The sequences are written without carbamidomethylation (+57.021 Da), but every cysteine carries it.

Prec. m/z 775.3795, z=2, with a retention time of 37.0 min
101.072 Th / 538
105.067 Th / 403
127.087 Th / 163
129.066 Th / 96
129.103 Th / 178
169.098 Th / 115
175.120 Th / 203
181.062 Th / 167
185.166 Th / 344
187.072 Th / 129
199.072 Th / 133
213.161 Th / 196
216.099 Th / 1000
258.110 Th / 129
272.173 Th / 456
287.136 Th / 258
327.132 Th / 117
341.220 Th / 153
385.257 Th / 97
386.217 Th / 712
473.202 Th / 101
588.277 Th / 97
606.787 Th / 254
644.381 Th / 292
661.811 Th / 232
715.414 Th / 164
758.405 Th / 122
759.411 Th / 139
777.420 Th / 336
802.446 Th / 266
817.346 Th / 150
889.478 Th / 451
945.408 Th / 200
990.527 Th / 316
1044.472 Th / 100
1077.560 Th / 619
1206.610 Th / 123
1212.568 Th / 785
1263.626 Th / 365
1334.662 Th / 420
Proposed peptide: SQAGESTSSASATIPR (almost certain)
Mods: none
Chemical formula: C61H104N20O27
Calculated mass: 1548.7380 Da
Precursor mass error: +4.2 ppm
Bonds covered: 12 of 15
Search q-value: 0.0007
Organism: Candida albicans
Neutral mass: 1548.744 Da
Ion assignments:
* 101.072 = imm(Q)
* 129.066 = internal-AG
* 175.120 = y1
* 187.072 = internal-GE
* 199.072 = b2-NH3
* 216.099 = b2
* 258.110 = internal-AGE
* 272.173 = y2
* 287.136 = b3
* 327.132 = b4-NH3
* 385.257 = y3
* 473.202 = b5
* 644.381 = y6
* 715.414 = y7
* 802.446 = y8
* 889.478 = y9
* 990.527 = y10
* 1077.560 = y11
* 1206.610 = y12
* 1263.626 = y13
* 1334.662 = y14

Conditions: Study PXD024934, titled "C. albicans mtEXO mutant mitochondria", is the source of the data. The sample is from Candida albicans. The sample: material: isolated mitochondria; extract: FASP trypsin digest. The proteins had been digested by trypsin. How were the spectra acquired? On LTQ Orbitrap Elite, using HCD.